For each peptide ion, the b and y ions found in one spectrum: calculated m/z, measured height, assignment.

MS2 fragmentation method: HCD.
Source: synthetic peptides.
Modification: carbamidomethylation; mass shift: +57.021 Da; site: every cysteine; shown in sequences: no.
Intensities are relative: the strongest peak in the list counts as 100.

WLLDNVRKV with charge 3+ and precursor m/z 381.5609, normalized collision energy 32
(118.086,6) = y1
(246.181,5) = y2
(251.179,2) = y4^2
(300.171,2) = b2
(308.200,11) = y5^2
(365.714,17) = y6^2
(402.282,22) = y3
(413.255,3) = b3
(422.256,19) = y7^2
(478.798,7) = y8^2
(501.351,20) = y4
(615.394,71) = y5
(730.421,100) = y6
(741.393,4) = b6
(843.505,26) = y7

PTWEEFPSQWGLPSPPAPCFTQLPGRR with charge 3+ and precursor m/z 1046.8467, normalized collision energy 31
(175.119,8) = y1
(199.108,21) = b2
(243.151,1) = y4^2
(299.693,1) = y5^2
(385.187,8) = b3
(414.246,3) = y7^2
(485.294,5) = y4
(487.780,2) = y8^2
(514.230,17) = b4
(567.795,1) = y9^2
(598.378,1) = y5
(616.322,21) = y10^2
(643.272,20) = b5
(651.840,2) = y11^2
(700.367,5) = y12^2
(748.893,25) = y13^2
(790.341,14) = b6
(792.409,4) = y14^2
(840.936,44) = y15^2
(887.393,1) = b7
(897.478,5) = y16^2
(925.988,21) = y17^2
(1019.028,15) = y18^2
(1083.057,3) = y19^2
(1102.484,1) = b9
(1126.573,8) = y20^2
(1175.100,100) = y21^2
(1248.634,31) = y22^2
(1313.155,23) = y23^2
(1377.677,22) = y24^2
(1458.669,2) = b12
(1470.716,19) = y25^2
(1496.779,1) = y13
(1521.240,8) = y26^2
(1680.864,1) = y15

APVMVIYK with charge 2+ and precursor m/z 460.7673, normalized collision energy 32
(147.113,24) = y1
(169.097,42) = b2
(268.166,8) = b3
(310.176,59) = y2
(327.188,1) = y5^2
(376.722,1) = y6^2
(399.206,3) = b4
(423.260,31) = y3
(425.249,100) = y7^2
(498.274,4) = b5
(522.329,23) = y4
(611.359,1) = b6
(653.369,89) = y5
(752.438,69) = y6
(849.490,14) = y7

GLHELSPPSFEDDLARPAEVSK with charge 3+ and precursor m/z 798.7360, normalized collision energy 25
(147.113,6) = y1
(234.145,6) = y2
(308.172,23) = b3
(333.213,5) = y3
(437.214,28) = b4
(485.788,5) = y9^2
(543.301,5) = y10^2
(550.298,29) = b5
(600.815,3) = y11^2
(630.346,3) = y6
(637.330,38) = b6
(734.383,2) = b7
(769.362,2) = b14^2
(830.912,6) = y15^2
(879.439,100) = y16^2
(882.931,4) = b16^2
(922.955,60) = y17^2
(979.497,37) = y18^2
(1031.497,6) = b19^2
(1044.018,30) = y19^2
(1065.536,2) = b10
(1081.032,6) = b20^2
(1085.595,2) = y10
(1329.664,2) = y12
(1424.633,2) = b13
(1660.818,2) = y15

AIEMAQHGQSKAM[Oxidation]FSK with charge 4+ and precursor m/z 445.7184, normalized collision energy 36
(147.113,96) = y1
(185.128,80) = b2
(234.145,100) = y2
(243.132,23) = y6^3
(314.171,7) = b3
(381.213,59) = y3
(500.250,27) = y9^2
(528.249,29) = y4
(568.779,99) = y10^2
(591.290,8) = b11^2
(599.286,64) = y5
(668.327,41) = y12^2
(814.413,13) = y7
(942.471,8) = y8
(999.493,39) = y9
(1136.552,10) = y10